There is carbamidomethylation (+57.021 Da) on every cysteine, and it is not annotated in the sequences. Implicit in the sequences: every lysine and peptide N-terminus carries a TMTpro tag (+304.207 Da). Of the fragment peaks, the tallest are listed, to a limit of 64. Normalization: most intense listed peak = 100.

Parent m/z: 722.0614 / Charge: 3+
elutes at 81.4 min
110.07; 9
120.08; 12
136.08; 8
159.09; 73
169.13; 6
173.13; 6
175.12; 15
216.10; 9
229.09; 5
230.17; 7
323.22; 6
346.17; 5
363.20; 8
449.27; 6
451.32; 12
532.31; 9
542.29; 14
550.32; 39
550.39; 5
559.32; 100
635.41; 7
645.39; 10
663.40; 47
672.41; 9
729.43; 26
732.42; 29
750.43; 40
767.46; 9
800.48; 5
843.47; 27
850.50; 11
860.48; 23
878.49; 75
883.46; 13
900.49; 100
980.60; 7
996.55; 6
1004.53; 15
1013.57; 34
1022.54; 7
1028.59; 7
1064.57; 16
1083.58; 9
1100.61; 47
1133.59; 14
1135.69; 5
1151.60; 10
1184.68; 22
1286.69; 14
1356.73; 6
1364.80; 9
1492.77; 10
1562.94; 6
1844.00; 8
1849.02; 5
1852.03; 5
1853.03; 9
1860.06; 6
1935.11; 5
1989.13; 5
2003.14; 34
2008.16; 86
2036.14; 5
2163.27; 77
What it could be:
  GSTLSQWSLGNGIPVTSR (confident, 99%)
Mods: only the fixed ones
Intensity explained: 67%
Bond coverage: 14 of 17
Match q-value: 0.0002
Assigned peaks:
110.07; 9 "unknown"
120.08; 12 "unknown"
136.08; 8 "unknown"
159.09; 73 "W immonium"
169.13; 6 "unknown"
173.13; 6 "unknown"
175.12; 15 "y1"
216.10; 9 "int. SQ"
229.09; 5 "int. GNG"
230.17; 7 "unknown"
323.22; 6 "unknown"
346.17; 5 "y3-NH3"
363.20; 8 "y3"
449.27; 6 "b2"
451.32; 12 "unknown"
532.31; 9 "b3-H2O"
542.29; 14 "y5-NH3"
550.32; 39 "b3"
550.39; 5 "unknown"
559.32; 100 "y5"
635.41; 7 "a4"
645.39; 10 "b4-H2O"
663.40; 47 "b4"
672.41; 9 "y6"
729.43; 26 "y7"
732.42; 29 "b5-H2O"
750.43; 40 "b5"
767.46; 9 "unknown"
800.48; 5 "unknown"
843.47; 27 "y8"
850.50; 11 "a6"
860.48; 23 "b6-H2O"
878.49; 75 "b6"
883.46; 13 "y9-NH3"
900.49; 100 "y9"
980.60; 7 "unknown"
996.55; 6 "y10-NH3"
1004.53; 15 "unknown"
1013.57; 34 "y10"
1022.54; 7 "unknown"
1028.59; 7 "unknown"
1064.57; 16 "b7"
1083.58; 9 "y11-NH3"
1100.61; 47 "y11"
1133.59; 14 "b8-H2O"
1135.69; 5 "unknown"
1151.60; 10 "b8"
1184.68; 22 "unknown"
1286.69; 14 "y12"
1356.73; 6 "unknown"
1364.80; 9 "unknown"
1492.77; 10 "b12"
1562.94; 6 "unknown"
1844.00; 8 "unknown"
1849.02; 5 "unknown"
1852.03; 5 "unknown"
1853.03; 9 "unknown"
1860.06; 6 "unknown"
1935.11; 5 "unknown"
1989.13; 5 "unknown"
2003.14; 34 "unknown"
2008.16; 86 "unknown"
2036.14; 5 "unknown"
2163.27; 77 "unknown"

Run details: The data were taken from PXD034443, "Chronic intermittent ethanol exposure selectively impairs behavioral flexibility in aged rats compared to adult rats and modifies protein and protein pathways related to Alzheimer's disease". This sample is of Rattus norvegicus origin. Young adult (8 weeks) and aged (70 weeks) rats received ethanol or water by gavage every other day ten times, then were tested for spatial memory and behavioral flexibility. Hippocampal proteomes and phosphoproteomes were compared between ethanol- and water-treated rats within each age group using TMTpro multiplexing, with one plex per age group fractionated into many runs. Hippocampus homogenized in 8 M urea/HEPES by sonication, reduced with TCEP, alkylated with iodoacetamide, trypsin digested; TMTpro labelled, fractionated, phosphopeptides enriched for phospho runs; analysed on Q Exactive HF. Sample details: material: hippocampus; time: young adult (8 weeks old at start); tmt mix: ethanol gavage and water gavage rats; fraction: 12. Cleavage enzyme: trypsin. Instrument used: Q Exactive HF.